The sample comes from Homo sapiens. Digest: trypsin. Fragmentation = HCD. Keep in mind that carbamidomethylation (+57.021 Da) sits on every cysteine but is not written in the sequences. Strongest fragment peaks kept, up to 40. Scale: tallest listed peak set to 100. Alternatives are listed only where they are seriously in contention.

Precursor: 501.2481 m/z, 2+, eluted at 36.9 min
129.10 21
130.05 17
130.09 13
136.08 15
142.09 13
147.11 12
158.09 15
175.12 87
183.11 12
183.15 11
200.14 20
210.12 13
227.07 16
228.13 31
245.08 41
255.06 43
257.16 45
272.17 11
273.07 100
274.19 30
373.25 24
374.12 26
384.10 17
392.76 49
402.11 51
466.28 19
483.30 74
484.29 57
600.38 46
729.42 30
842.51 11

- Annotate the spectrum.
  y1	175.12
y2	274.19
y3	373.25
y5	600.38
y6	729.42
b2	273.07
b3	402.11
y1-NH3	158.09
y2-NH3	257.16
y4-H2O	483.30
y4-NH3	484.29
b2-H2O	255.06
b3-H2O	384.10
a1	130.05
a2	245.08
a3	374.12
internal-VQ-CO	200.14
internal-VQ	228.13

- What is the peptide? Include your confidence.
  (ac)-DDEVQVVR
Certainty: almost certain

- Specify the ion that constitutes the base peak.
  m/z 273.07: b2, the first 2 residues (DD), charge 1+.